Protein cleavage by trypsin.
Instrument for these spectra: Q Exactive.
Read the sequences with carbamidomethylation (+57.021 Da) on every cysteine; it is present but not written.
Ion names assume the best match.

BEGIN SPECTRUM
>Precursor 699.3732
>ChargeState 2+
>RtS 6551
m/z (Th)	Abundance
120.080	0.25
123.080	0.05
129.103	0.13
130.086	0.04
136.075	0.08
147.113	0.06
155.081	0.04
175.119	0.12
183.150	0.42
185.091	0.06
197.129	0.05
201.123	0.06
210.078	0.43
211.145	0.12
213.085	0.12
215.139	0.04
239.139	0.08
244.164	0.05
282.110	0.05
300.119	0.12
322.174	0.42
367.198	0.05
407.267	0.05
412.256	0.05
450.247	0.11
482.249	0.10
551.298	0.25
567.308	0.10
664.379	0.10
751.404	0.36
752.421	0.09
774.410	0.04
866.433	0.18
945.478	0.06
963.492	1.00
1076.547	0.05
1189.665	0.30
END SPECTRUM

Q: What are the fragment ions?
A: 175.119 y1 | 450.247 y4 | 551.298 y5 | 664.379 y6 | 751.404 y7 | 866.433 y8 | 963.492 y9 | 482.249 y9(2+) | 322.174 b3 | 367.198 y7-H2O(2+) | 945.478 y9-H2O | 197.129 a2 | 183.150 internal LP-CO | 185.091 internal PD-CO | 201.123 internal SI | 211.145 internal LP | 213.085 internal PD | 215.139 internal IT | 282.110 internal PDS-H2O | 300.119 internal PDS | 120.080 F immonium

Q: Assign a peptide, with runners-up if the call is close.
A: (pyro)-QLPLPDSITGFAR [very high, 99%]